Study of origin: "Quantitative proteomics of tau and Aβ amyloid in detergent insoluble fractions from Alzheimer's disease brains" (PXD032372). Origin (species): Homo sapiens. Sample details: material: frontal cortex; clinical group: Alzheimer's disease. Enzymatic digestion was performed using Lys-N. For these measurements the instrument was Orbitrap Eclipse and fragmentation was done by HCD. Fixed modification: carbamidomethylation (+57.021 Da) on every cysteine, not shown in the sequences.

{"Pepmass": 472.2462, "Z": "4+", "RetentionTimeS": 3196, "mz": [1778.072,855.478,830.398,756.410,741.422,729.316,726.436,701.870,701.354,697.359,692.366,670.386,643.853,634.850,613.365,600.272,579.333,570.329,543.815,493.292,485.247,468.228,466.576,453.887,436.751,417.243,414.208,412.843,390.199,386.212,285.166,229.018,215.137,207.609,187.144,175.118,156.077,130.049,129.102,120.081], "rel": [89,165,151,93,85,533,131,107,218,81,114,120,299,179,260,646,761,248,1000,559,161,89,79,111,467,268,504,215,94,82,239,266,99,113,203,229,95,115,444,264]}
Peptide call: RQEADEATLARLDLER
Estimated confidence: very strong, 99%
Not ruled out: nothing close
Theoretical neutral mass: 1884.9654 Da
Precursor error: -5.1 ppm
Cleavages seen: 10 of 15
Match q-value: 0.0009
Protein match: Glial fibrillary acidic protein (GFAP, P14136)
Residues: 173-188
Protein's organism: Homo sapiens
Labelled peaks:
175.118: y1
417.243: y3
436.751: y7²⁺
493.292: y8²⁺
543.815: y9²⁺
579.333: y10²⁺
643.853: y11²⁺
285.166: b2
414.208: b3
207.609: b3²⁺
485.247: b4
600.272: b5
729.316: b6
570.329: y10-H2O²⁺
634.850: y11-H2O²⁺
692.366: y12-H2O²⁺
386.212: a3
187.144: internal TL-CO
215.137: internal TL